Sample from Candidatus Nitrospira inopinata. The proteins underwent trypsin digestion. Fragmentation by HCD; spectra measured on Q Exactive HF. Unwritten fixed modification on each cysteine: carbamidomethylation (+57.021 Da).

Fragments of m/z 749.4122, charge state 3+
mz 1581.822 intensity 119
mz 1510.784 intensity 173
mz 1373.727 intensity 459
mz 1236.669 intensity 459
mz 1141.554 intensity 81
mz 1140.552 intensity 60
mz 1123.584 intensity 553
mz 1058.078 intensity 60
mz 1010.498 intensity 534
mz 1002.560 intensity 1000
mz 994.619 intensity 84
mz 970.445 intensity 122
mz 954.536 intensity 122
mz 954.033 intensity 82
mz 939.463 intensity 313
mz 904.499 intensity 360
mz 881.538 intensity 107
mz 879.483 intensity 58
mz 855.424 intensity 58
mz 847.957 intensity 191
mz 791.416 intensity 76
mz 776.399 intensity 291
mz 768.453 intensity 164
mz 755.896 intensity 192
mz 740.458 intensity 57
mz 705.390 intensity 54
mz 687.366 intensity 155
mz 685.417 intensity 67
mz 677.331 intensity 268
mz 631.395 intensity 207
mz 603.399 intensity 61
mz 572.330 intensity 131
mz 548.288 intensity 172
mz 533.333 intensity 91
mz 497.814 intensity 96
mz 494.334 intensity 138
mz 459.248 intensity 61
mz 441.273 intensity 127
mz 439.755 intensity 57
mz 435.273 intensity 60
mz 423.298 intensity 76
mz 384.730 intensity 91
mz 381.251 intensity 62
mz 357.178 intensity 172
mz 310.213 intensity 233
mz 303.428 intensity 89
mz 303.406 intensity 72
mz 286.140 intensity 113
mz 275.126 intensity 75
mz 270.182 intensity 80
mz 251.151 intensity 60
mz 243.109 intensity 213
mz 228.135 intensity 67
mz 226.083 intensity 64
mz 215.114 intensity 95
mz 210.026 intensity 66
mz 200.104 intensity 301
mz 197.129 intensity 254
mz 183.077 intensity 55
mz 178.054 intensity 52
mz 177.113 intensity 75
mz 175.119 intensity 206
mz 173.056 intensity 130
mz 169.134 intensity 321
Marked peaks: 169.134: PV-28 internal; 175.119: y1; 197.129: PV internal; 215.114: a2; 226.083: b2-17; 243.109: b2; 251.151: HL internal; 275.126: HH internal; 310.213: PVL internal; 423.298: PVLL internal; 435.273: LLAH internal; 459.248: LAHH internal; 494.334: PVLLA internal; 548.288: y4; 631.395: PVLLAH internal; 677.331: y5; 687.366: y11(2+); 755.896: y12(2+); 776.399: y6; 791.416: y13(2+); 847.957: y14(2+); 904.499: y15(2+); 939.463: y7; 954.033: y16(2+); 954.536: y16(2+) 13C; 1002.560: y17(2+); 1010.498: y8; 1058.078: y18-17(2+); 1123.584: y9; 1236.669: y10; 1373.727: y11; 1510.784: y12; 1581.822: y13
Plausible peptides:
#1 (+43.01)-AQPVLLAHHLLAYVEMIER	40%
Measured neutral mass: 2245.215 Da